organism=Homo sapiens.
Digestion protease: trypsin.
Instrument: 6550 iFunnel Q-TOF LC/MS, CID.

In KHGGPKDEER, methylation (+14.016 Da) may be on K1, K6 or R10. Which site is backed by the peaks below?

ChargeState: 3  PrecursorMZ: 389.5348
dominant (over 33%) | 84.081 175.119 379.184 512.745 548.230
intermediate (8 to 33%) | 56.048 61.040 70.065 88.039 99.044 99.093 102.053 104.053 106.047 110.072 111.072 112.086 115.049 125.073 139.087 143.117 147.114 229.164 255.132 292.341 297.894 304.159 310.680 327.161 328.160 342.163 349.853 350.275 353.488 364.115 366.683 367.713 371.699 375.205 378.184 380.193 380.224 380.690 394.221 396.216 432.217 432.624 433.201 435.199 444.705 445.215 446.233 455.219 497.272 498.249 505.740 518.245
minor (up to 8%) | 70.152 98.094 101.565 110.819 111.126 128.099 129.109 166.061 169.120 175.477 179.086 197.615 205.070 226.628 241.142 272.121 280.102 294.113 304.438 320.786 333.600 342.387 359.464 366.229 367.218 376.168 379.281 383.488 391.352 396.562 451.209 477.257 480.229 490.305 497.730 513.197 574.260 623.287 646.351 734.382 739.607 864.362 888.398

For b4 2+ at 197.615, b4 at 394.221 and y9 2+ at 512.745, K1 gives a match and placement on K6 gives none. Fits K1, not R10: y1 at 175.119, y9 2+ at 512.745 and y4 at 548.230. Site: K1. Peptide: K[+14.0157]HGGPKDEER.

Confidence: fairly confident
Ion assignments: 70.065 immonium P, 84.081 immonium K-NH3, 88.039 immonium D, 110.072 immonium H, 112.086 immonium R-NH3, 175.119 y1, 197.615 b4 2+, 304.159 y2, 342.163 y9 3+, 378.184 y6-H2O 2+, 394.221 b4, 432.217 b8 2+, 433.201 y3, 512.745 y9 2+, 548.230 y4, 734.382 b7